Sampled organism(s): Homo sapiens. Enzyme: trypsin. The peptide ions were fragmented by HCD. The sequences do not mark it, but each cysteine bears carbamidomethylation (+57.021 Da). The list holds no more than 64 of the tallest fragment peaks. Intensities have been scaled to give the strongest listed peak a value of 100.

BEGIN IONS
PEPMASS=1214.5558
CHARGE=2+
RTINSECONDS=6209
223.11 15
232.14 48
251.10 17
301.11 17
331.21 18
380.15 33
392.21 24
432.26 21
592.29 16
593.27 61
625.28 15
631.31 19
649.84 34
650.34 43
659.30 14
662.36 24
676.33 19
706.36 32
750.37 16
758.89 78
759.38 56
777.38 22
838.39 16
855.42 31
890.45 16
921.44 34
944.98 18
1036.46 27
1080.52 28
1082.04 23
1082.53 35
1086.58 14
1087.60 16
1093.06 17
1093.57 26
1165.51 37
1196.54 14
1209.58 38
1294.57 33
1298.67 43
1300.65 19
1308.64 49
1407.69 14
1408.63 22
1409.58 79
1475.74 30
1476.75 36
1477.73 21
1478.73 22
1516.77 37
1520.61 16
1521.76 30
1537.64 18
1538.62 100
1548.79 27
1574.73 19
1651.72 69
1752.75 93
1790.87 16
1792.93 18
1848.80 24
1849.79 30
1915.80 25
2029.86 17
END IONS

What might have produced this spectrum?
VLGENYTLEDEEDSQ[Deamidated]ICTVGR
Assignment confidence: near certain

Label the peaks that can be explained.
232.14: y2 | 331.21: y3 | 432.26: y4 | 592.29: y5 | 921.44: y8 | 1036.46: y9 | 1165.51: y10 | 1294.57: y11 | 1409.58: y12 | 1538.62: y13 | 1651.72: y14 | 1752.75: y15 | 1915.80: y16 | 2029.86: y17 | 676.33: b6 | 777.38: b7 | 890.45: b8 | 1520.61: y13-18 | 659.30: b6-17 | 301.11: GEN internal

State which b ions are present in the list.
b6, b7 and b8.

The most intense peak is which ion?
m/z 1538.62 is labelled y13, which refers to the last 13 residues (EDEEDSQICTVGR), charge 1+.

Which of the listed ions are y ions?
y2, y3, y4, y5, y8, y9, y10, y11, y12, y13, y14, y15, y16 and y17.

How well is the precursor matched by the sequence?
The calculated m/z equals 1214.5447; accordingly, the error equals +9.2 ppm.